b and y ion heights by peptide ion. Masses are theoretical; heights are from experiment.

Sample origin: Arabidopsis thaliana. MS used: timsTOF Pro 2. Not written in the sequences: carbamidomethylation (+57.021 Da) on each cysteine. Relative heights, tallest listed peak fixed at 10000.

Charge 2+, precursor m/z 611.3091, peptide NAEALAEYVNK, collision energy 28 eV
-----
[261.156]=6357 y2
[315.130]=5483 b3
[360.224]=10000 y3
[386.167]=6128 b4
[499.251]=5391 b5
[523.287]=5254 y4
[652.330]=7329 y5
[723.367]=3594 y6
[836.451]=4055 y7
[907.488]=4009 y8
[1036.531]=3640 y9
-----

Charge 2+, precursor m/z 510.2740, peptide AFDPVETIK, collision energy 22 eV
-----
[334.140]=4185 b3
[361.245]=6318 y3
[490.287]=3472 y4
[589.356]=3223 y5
[686.408]=4185 y6
[801.435]=10000 y7
[873.435]=2971 b8
[948.504]=3723 y8
-----

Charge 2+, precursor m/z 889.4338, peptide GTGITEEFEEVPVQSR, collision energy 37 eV
-----
[262.151]=7705 y2
[489.278]=6372 y4
[586.331]=6665 y5
[685.399]=5850 y6
[688.315]=3333 b7
[814.442]=10000 y7
[835.383]=7632 b8
[943.484]=4148 y8
[1090.553]=2666 y9
[1093.468]=7334 b10
[1192.537]=7188 b11
-----

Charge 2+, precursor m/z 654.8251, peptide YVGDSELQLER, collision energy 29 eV
-----
[320.160]=6479 b3
[417.246]=6763 y3
[435.187]=5703 b4
[545.304]=5776 y4
[658.388]=3943 y5
[787.431]=9365 y6
[874.463]=4226 y7
[989.490]=3240 y8
[1046.511]=10000 y9
[1145.580]=5703 y10
-----

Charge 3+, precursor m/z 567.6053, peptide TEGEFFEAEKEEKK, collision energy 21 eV
-----
[231.098]=4268 b2
[495.759]=4546 y8 2+
[642.827]=4387 y10 2+
[661.388]=2610 y5
[707.348]=4585 y11 2+
[735.859]=10000 y12 2+
[800.380]=2847 y13 2+
[861.468]=2253 y7
[990.510]=2451 y8
[1137.579]=3044 y9
-----

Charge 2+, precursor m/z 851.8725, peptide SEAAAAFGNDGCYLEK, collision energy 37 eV
-----
[217.082]=2654 b2
[359.156]=8569 b4
[430.193]=3469 b5
[501.230]=8027 b6
[648.299]=2788 b7
[705.320]=2654 b8
[712.333]=3198 y5
[884.382]=2109 y7
[991.412]=5308 b11
[998.425]=7485 y8
[1055.446]=10000 y9
[1202.515]=1769 y10
[1273.552]=6465 y11
[1344.589]=2041 y12
-----

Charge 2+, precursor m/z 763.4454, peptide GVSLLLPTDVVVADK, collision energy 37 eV
-----
[244.129]=3052 b3
[357.213]=2142 b4
[470.297]=3572 b5
[531.314]=4285 y5
[583.381]=3215 b6
[630.382]=1851 y6
[745.409]=3118 y7
[846.457]=1331 y8
[943.509]=10000 y9
[1056.594]=3767 y10
[1169.678]=3279 y11
-----

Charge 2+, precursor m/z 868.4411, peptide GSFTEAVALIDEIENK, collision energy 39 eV
-----
[390.198]=5859 y3
[503.282]=6880 y4
[593.257]=4355 b6
[632.325]=8120 y5
[692.325]=5967 b7
[747.352]=5645 y6
[763.362]=3872 b8
[860.436]=7363 y7
[876.446]=4946 b9
[973.520]=6611 y8
[989.530]=4570 b10
[1044.557]=10000 y9
[1143.626]=1237 y10
[1214.663]=3171 y11
[1343.705]=4893 y12
[1444.753]=2419 y13
-----

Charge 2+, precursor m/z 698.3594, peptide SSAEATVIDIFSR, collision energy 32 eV
-----
[375.151]=5830 b4
[409.219]=8213 y3
[522.303]=6890 y4
[547.236]=7681 b6
[637.330]=4636 y5
[750.414]=4504 y6
[849.483]=7153 y7
[950.531]=9009 y8
[1021.568]=10000 y9
[1221.647]=7681 y11
-----

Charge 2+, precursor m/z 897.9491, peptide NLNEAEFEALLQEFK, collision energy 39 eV
-----
[342.177]=4761 b3
[423.224]=714 y3
[471.220]=7461 b4
[542.257]=5078 b5
[551.282]=10000 y4
[664.366]=7461 y5
[671.299]=5479 b6
[777.451]=6665 y6
[818.368]=6509 b7
[848.488]=10000 y7
[977.530]=8335 y8
[1124.599]=8413 y9
[1131.532]=4602 b10
[1244.616]=714 b11
[1253.641]=5713 y10
[1324.678]=4683 y11
[1453.721]=5396 y12
-----

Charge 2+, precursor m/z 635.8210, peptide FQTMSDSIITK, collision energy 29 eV
-----
[276.134]=10000 b2
[361.245]=3911 y3
[474.329]=5029 y4
[508.222]=5361 b4
[763.420]=3574 y7
[894.460]=9048 y8
[910.398]=1118 b8
[995.508]=6201 y9
-----

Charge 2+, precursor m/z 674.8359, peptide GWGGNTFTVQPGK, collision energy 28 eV
-----
[244.108]=8135 b2
[301.130]=5132 b3
[301.187]=5801 y3
[358.151]=8535 b4
[429.246]=3601 y4
[528.314]=10000 y5
[573.242]=5269 b6
[629.362]=5132 y6
[720.310]=6333 b7
[776.430]=5200 y7
[821.358]=4934 b8
[877.478]=4866 y8
[920.426]=5732 b9
[991.521]=3733 y9
[1048.485]=3401 b10
[1048.542]=4067 y10
[1105.564]=7866 y11
[1202.559]=5732 b12
-----

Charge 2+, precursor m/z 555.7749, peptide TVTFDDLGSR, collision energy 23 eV
-----
[302.171]=6699 b3
[432.257]=5552 y4
[547.283]=3979 y5
[662.310]=6699 y6
[809.379]=4241 y7
[910.427]=10000 y8
[1009.495]=5132 y9
-----